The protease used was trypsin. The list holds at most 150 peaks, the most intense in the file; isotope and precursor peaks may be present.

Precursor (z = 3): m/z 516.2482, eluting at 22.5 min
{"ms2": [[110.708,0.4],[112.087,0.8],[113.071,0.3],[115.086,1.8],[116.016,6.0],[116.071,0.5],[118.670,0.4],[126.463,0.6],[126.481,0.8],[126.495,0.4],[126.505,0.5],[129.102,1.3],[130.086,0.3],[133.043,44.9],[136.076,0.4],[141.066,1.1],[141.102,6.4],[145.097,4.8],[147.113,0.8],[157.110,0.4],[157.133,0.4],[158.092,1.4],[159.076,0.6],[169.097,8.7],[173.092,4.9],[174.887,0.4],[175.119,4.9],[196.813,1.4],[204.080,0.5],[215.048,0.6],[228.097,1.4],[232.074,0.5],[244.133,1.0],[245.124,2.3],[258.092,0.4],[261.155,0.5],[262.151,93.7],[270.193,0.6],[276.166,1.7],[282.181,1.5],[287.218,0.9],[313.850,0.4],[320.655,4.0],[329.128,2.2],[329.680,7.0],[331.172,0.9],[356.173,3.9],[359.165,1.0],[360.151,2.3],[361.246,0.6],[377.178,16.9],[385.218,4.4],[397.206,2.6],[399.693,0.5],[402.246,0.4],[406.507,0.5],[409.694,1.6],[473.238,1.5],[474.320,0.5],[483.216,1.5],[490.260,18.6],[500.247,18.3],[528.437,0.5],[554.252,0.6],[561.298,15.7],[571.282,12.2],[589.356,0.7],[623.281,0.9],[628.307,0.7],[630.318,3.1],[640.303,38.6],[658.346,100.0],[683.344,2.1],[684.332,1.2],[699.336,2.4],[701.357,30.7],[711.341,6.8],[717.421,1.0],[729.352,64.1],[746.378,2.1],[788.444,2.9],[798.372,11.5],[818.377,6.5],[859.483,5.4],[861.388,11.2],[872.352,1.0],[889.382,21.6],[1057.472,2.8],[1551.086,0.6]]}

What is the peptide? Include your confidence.
1. RLDDASAC(+57.02)PALN(+0.98)SR (0.99)

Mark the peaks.
112.09 imm(R-17) | 133.04 imm(C(cam)) | 141.07 int(AS-18) | 141.10 int(PA-28) | 157.11 y1-18 | 158.09 y1-17 | 159.08 int(AS) | 169.10 int(PA) | 175.12 y1 | 204.08 int(AC(+57.02)-28) | 232.07 int(AC(+57.02)) | 245.12 y2-17 | 258.09 int(C(+57.02)P) | 262.15 y2 | 270.19 b2 | 282.18 int(PAL) | 320.66 b6-18^2+ | 329.13 int(AC(+57.02)P) | 329.68 y6^2+ | 356.17 b7-18^2+ | 359.17 y3-18 | 360.15 y3-17 | 377.18 y3 | 385.22 b3 | 397.21 int(PALN(+0.98)) | 409.69 y7^2+ | 473.24 y4-17 | 483.22 b4-17 | 490.26 y4 | 500.25 b4 | 554.25 b5-17 | 561.30 y5 | 571.28 b5 | 640.30 b6-18 | 658.35 y6 | 701.36 a7 | 711.34 b7-18 | 729.35 b7 | 818.38 y7 | 861.39 a8 | 872.35 b8-17 | 889.38 b8 | 1057.47 b10